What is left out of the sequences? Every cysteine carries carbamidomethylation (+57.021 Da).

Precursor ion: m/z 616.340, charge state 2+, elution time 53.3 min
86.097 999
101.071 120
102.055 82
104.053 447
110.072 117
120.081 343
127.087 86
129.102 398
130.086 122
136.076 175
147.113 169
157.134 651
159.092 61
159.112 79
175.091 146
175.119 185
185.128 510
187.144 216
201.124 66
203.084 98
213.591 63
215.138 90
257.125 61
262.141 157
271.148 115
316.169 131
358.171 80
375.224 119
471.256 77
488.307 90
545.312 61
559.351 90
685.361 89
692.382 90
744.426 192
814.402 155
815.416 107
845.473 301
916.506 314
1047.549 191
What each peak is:
  86.097 imm(L/I)
  101.071 imm(Q)
  104.053 imm(M)
  129.102 y1-H2O
  130.086 y1-NH3
  147.113 y1
  157.134 a2
  175.091 int(MA-CO)
  185.128 b2
  203.084 int(MA)
  257.125 int(GQA)
  262.141 y2
  316.169 b3
  358.171 int(ATGQ)
  375.224 y3
  488.307 y4
  744.426 y7
  845.473 y8
  916.506 y9
  1047.549 y10
Candidates:
  ALMATGQALIDK (very high)
PTMs: none
Theoretical neutral mass: 1230.6642 Da
Share of listed intensity explained: 69%
Cleavages seen: 8 of 11
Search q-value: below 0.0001
Observed mass: 1230.665 Da

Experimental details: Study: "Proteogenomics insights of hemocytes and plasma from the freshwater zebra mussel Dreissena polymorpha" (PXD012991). Source species: Dreissena polymorpha. enzyme=trypsin. Instrument = Q Exactive.